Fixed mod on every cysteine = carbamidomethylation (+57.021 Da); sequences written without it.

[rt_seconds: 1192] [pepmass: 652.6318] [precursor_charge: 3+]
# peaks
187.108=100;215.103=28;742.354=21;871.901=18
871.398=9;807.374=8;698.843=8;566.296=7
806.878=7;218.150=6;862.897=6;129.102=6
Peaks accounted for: 129.102 = y1-H2O | 187.108 = a2 | 215.103 = b2 | 218.150 = y2 | 566.296 = y5 | 698.843 = y12^2+ | 742.354 = y13^2+ | 806.878 = y14^2+ | 807.374 = y14^2+ iso1 | 871.398 = y15^2+ | 871.901 = y15^2+ iso1
Call: DVEESSDENEKKGQYAK
ID confidence: 0.90
Also possible: -
Molecular formula: C80H126N22O35 | Theoretical neutral mass: 1954.8756 Da | Error: -1.0 ppm | Matched intensity: 97% | Bond coverage: 6 of 16 | Organism: Solanum lycopersicum | Measured neutral mass: 1954.874 Da

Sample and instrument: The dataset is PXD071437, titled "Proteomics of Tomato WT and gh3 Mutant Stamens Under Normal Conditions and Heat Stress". The sample originates from Solanum lycopersicum. For digestion, trypsin was used. Mass spectrometer: Q Exactive.